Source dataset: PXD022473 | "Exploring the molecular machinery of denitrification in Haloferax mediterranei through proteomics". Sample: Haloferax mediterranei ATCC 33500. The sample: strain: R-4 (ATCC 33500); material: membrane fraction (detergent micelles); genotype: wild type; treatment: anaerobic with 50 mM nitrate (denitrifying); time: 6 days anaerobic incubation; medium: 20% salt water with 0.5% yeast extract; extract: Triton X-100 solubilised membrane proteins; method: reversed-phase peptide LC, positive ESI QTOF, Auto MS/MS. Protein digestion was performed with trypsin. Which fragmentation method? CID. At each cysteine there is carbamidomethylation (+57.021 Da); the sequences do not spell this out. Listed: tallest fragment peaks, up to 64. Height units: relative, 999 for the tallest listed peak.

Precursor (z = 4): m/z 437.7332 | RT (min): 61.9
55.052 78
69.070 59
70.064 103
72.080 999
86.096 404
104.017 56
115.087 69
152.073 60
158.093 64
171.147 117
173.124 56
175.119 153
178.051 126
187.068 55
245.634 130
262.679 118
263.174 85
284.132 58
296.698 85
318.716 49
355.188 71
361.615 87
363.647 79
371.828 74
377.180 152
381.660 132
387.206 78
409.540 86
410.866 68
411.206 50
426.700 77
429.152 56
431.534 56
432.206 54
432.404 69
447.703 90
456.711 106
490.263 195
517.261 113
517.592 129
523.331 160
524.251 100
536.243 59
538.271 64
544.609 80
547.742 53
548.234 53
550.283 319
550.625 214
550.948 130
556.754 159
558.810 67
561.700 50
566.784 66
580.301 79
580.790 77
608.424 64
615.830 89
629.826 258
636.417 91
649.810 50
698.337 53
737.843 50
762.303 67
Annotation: 175.119 y1, 377.180 y3, 490.263 y4, 245.634 y4^2, 456.711 y8^2, 556.754 y10^2, 517.261 y14^3, 550.283 y15^3, 523.331 b5, 636.417 b6, 318.716 b6^2, 580.301 b11^2, 629.826 b12^2, 158.093 y1-NH3, 447.703 y8-H2O^2, 547.742 y10-H2O^2, 548.234 y10-NH3^2, 171.147 a2, 608.424 a6, 70.064 Imm-P, 72.080 Imm-V, 86.096 Imm-L/I, 517.592 y14^3+i
Match: VVRPALAEGDLVISDR with a calcium ion in place of two protons (+37.947 Da); the site is not settled (90%)
From protein: Probable thymidylate kinase (tmk, I3R6U2) | Protein positions: 72-87 | Organism: Haloferax mediterranei | Observed mass: 1746.904 Da